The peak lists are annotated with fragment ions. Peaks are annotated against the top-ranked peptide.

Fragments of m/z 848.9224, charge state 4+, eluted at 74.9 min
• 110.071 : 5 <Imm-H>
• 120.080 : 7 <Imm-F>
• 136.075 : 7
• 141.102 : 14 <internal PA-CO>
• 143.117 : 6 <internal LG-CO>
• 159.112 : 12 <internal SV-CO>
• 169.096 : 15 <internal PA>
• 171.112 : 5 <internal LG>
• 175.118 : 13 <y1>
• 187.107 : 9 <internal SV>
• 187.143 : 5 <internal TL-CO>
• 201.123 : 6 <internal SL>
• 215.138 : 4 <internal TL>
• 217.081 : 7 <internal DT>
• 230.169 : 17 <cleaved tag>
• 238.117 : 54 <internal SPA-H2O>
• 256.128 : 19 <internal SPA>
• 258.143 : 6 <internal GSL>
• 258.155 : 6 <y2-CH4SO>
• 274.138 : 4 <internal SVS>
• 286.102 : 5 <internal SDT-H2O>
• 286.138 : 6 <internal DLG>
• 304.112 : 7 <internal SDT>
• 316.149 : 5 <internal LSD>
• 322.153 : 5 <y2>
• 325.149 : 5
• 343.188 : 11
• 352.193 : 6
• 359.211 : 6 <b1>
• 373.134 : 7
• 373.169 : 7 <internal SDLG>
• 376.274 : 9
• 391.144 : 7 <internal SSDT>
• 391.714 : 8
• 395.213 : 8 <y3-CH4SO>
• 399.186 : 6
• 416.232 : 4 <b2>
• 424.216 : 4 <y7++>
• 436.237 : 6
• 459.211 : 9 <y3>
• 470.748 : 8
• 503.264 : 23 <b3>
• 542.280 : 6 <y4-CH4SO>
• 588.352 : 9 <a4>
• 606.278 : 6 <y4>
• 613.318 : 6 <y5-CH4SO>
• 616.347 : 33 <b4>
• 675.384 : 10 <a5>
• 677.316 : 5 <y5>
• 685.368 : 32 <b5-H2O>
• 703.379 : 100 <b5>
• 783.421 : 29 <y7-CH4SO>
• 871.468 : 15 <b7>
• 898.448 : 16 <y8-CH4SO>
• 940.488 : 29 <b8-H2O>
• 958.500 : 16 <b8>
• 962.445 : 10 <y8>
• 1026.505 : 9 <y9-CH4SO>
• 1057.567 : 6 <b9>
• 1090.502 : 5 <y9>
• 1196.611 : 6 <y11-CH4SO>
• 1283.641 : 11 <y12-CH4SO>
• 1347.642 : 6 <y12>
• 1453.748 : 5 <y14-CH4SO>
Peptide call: [TMT6plex]-EGSLSPASVSSDTLSDLGISGLQDGLAFHM[Oxidation]R (99%)
PTMs: a TMT 6/10/11-plex tag on the N-terminus and oxidation on M30
Chemical formula: C141[13C]4H235N38[15N]O52S
Theoretical neutral mass: 3391.6769 Da
Matched intensity: 90%
Cleavages seen: 17 of 30
Observed mass: 3391.660 Da
Order not shown by the fragments: P6-A7, S10-I19, S20-L22, G25-L26

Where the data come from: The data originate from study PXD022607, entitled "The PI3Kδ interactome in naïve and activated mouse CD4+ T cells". Source species: Mus musculus. The proteins were cleaved with trypsin. Acquisition details: instrument Q Exactive Plus, fragmentation HCD.